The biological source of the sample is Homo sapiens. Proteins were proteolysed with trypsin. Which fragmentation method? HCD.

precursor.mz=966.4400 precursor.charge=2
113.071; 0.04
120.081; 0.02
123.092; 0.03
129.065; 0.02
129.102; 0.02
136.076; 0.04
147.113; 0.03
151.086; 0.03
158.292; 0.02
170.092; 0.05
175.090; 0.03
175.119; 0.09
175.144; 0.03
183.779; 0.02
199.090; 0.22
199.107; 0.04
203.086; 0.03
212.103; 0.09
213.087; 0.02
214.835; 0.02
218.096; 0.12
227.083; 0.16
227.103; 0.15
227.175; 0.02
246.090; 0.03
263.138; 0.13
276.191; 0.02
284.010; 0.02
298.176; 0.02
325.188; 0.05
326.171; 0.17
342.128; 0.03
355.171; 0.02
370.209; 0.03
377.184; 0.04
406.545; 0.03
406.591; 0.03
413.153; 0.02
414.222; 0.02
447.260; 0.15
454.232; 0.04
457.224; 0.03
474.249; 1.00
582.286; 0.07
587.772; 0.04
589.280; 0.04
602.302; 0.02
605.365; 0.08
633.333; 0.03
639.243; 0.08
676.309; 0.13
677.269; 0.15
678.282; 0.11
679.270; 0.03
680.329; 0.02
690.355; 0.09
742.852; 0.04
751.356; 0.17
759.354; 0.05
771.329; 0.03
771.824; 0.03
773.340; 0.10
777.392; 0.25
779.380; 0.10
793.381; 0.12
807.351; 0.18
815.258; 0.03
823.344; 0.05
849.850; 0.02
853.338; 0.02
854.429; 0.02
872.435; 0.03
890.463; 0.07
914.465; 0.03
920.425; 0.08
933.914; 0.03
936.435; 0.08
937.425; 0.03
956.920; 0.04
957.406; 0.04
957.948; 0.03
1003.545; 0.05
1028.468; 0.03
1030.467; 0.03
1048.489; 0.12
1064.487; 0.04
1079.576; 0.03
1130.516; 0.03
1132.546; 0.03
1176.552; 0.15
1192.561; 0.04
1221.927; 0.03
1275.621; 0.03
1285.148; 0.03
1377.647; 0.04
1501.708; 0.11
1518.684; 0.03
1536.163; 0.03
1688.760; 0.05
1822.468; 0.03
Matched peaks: y1 (175.119) | y4 (474.249) | y5 (589.280) | y6 (676.309) | y7 (807.351) | y8 (920.425) | y9 (1048.489) | y10 (1176.552) | y11 (1275.621) | y13 (1501.708) | y13 2+ (751.356) | y4-NH3 (457.224) | y13-NH3 2+ (742.852) | b2-H2O (227.083) | b4-H2O (413.153) | b6-H2O (639.243) | PEV internal (326.171) | DPE internal (342.128) | QQI internal (370.209) | PEVQ internal (454.232) | PEVQQ internal (582.286)
Proposed peptide: [Acetyl]-AMADPEVQQIMSDPAMR (99%)
Mass error: +3.5 ppm
Cleavages seen: 10 of 16
From protein: Stress-induced-phosphoprotein 1 (STIP1, P31948)
Position in protein: 489-505
Protein's organism: Homo sapiens